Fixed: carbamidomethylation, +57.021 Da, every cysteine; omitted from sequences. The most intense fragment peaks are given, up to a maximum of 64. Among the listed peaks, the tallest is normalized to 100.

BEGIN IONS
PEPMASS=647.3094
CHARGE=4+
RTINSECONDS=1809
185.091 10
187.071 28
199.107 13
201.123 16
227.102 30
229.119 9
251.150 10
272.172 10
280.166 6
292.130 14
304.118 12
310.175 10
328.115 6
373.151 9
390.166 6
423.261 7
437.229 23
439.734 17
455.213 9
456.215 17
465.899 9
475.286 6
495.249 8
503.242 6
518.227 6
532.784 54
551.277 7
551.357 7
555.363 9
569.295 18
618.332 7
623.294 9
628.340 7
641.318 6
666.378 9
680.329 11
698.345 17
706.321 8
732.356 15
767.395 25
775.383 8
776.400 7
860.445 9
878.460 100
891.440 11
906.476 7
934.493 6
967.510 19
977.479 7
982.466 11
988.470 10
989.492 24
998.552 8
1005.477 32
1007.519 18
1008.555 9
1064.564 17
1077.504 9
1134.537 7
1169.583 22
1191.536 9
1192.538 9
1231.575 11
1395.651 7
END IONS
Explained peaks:
b(2)	187.071
y(2)	310.175
internal PDD	328.115
b(3)	373.151
internal PEY	390.166
y(3)	423.261
internal WIH	437.229
y(7)++	439.734
internal PEID	455.213
y(11)+++	465.899
y(8)-NH3++	495.249
internal PEYQ	518.227
y(4)	551.357
internal PDDKL	569.295
b(5)	623.294
y(5)	666.378
y(11)++	698.345
internal PDDKLY	732.356
y(7)-H2O	860.445
y(7)	878.460
y(16)++	982.466
y(8)-NH3	989.492
b(9)	1077.504
y(9)	1169.583
b(10)	1191.536
b(10) iso1	1192.538
Candidates, best first:
* GEWIHPEIDNPEYQPDDKLYK: 99%
Chemical formula: C118H168N28O38; Matched intensity: 46%; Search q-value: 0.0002; Neutral mass: 2585.208 Da; Residues the ladder does not order: G1-E2, I4-H5, P6-D9, P11-E12, Y13-Q14, P15-D16, Y20-K21

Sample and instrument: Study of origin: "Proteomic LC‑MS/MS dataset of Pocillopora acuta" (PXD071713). The sample originates from Pocillopora acuta. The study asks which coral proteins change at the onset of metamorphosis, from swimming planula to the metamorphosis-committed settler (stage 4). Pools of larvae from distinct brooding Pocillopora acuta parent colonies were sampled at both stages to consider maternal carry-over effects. Sample details: material: whole larvae (pool of 10); time: stage 4 settler. enzyme=trypsin. Run on Q Exactive HF, fragmented with HCD.